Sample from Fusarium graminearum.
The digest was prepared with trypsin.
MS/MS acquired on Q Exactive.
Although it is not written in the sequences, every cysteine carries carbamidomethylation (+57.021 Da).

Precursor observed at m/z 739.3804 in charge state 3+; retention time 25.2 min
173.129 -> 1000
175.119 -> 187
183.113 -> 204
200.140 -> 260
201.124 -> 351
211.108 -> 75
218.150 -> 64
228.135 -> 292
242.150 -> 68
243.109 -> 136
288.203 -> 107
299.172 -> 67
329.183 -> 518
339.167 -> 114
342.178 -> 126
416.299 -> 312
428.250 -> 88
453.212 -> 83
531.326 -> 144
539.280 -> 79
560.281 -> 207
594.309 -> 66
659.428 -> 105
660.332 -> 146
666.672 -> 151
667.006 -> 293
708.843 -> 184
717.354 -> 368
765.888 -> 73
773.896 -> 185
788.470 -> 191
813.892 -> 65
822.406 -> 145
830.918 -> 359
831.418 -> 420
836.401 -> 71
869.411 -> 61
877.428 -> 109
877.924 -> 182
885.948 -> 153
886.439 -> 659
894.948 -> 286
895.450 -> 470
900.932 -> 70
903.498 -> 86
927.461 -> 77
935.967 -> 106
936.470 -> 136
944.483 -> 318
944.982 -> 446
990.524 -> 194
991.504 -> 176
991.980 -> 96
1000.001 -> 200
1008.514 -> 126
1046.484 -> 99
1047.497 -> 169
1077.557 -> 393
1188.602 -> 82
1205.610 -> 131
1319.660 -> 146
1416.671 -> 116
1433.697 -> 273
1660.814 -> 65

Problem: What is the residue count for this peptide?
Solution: Residues: 19.

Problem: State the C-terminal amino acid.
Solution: R = arginine.

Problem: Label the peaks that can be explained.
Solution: a2 at 173.13 | y1 at 175.12 | b2-H2O at 183.11 | y3-NH3 2+ at 200.14 | b2 at 201.12 | int. QV at 228.14 | int. LQ at 242.15 | int. QN at 243.11 | y2 at 288.20 | b3 at 329.18 | int. VQN at 342.18 | y3 at 416.30 | b4 at 428.25 | y4 at 531.33 | y9 2+ at 539.28 | y10-H2O 2+ at 594.31 | y5 at 659.43 | y11 2+ at 660.33 | y12-NH3 2+ at 708.84 | y12 2+ at 717.35 | y13 2+ at 773.90 | y6 at 788.47 | y14-NH3 2+ at 822.41 | y14 2+ at 830.92 | y14 2+ iso1 at 831.42 | y15-H2O 2+ at 885.95 | y15-NH3 2+ at 886.44 | y15 2+ at 894.95 | y15 2+ iso1 at 895.45 | b16 2+ at 900.93 | y7 at 903.50 | y16-NH3 2+ at 935.97 | y16-NH3 2+ iso1 at 936.47 | y16 2+ at 944.48 | y16 2+ iso1 at 944.98 | y8 at 990.52 | y17-NH3 2+ at 1000.00 | y17 2+ at 1008.51 | y9 at 1077.56 | y10 at 1205.61 | y11 at 1319.66 | y12-NH3 at 1416.67 | y12 at 1433.70

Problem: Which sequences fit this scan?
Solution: SLQVQNINNQSSDEKDKLR, probability 99%

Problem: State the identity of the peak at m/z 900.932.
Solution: m/z 900.932 represents b16 2+, namely the first 16 residues (SLQVQNINNQSSDEKD), charge 2+.

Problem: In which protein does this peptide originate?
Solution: AN1-type domain-containing protein (MDCFG202_LOCUS34099, A0A9N8NCB0, Gibberella zeae), residues 250 to 268; the same sequence is also encoded elsewhere (other genes: 1).